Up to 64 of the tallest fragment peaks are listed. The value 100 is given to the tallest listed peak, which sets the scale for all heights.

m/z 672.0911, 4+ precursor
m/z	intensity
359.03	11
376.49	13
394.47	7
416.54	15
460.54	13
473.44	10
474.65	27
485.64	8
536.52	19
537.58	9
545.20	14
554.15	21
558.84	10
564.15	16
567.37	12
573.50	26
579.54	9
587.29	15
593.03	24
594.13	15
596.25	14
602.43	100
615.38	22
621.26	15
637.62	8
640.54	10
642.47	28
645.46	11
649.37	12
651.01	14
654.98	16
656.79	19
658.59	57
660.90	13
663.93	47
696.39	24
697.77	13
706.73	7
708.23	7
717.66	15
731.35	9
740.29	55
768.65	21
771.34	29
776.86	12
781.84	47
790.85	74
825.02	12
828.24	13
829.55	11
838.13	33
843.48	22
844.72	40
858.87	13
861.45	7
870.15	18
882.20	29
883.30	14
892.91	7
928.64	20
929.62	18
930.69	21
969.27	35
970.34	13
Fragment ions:
394.47 → b3(2+)
573.50 → b6(2+)
587.29 → b1
658.59 → b8(2+)
663.93 → b14(3+)
696.39 → y3
740.29 → b9(2+)
790.85 → b10(2+)
858.87 → b11(2+)
870.15 → y13(2+)
882.20 → y5
883.30 → y5 isotope
969.27 → y6
970.34 → y6 isotope
Potential peptides:
1. [TMT6plex]-K[TMT6plex]EAC[Carbamidomethyl]PTGLYTHSGEC[Carbamidomethyl]C[Carbamidomethyl]K[TMT6plex] 99%
Calculated monoisotopic mass: 2684.3329 Da; Precursor mass error: +0.9 ppm; Explained intensity: 32%; Bonds covered: 10 of 16; From protein: Tumor necrosis factor receptor superfamily member 16 (NGFR, P08138); Protein's organism: Homo sapiens; Order not shown by the fragments: E2-A3, P5-T6, G7-L8, G13-E14, C15-K17

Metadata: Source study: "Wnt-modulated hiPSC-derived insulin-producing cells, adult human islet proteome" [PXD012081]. Sample species: Homo sapiens. Protease used: trypsin. The instrument was Orbitrap Fusion, and the fragmentation method was CID. Fragments were measured at unit resolution, so match them within 0.5 m/z.